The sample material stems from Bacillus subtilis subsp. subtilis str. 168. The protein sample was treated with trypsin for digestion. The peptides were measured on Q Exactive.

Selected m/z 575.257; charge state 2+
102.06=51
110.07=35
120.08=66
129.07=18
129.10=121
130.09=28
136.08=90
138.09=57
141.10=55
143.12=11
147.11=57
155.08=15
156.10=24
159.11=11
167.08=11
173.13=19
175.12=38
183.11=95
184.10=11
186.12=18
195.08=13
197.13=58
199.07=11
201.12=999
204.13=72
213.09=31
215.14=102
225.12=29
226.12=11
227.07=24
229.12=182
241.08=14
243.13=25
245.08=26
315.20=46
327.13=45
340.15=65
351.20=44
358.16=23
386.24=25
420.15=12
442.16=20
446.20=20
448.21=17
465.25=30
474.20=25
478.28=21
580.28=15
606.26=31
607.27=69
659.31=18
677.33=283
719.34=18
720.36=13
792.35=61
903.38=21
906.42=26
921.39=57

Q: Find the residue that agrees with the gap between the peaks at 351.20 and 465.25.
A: Gap 114.05: asparagine (N), residue mass 114.04.

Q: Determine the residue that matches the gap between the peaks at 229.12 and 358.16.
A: A residue mass of 129.04, that of glutamate (E), matches the observed gap of 129.04.

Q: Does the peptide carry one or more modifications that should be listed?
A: Negative.

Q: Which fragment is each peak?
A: imm. E (102.06), imm. F (120.08), y1-H2O (129.10), y1-NH3 (130.09), y1 (147.11), y2-H2O (186.12), a2 (201.12), y2 (204.13), internal-DP (213.09), internal-LE-CO (215.14), internal-LE-H2O (225.12), internal-ED-H2O (227.07), b2 (229.12), internal-LE (243.13), internal-ED (245.08), internal-PDN (327.13), b3-H2O (340.15), y3 (351.20), b3 (358.16), internal-DPDN (442.16), y4-NH3 (448.21), y4 (465.25), internal-PDNF (474.20), y5 (580.28), y6-H2O (659.31), y6 (677.33), y7 (792.35), y8-H2O (903.38), y8 (921.39)

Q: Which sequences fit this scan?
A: DLEDPDNFGK 0.99

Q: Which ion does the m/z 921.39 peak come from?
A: Identity of m/z 921.39: y8 - the last 8 residues (EDPDNFGK), charge 1+.

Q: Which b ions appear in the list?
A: b2 and b3.

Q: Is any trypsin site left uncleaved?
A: Missed sites: 0.

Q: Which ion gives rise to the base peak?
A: At m/z 201.12 the ion is a2, which denotes the first 2 residues (DL), charge 1+, minus CO.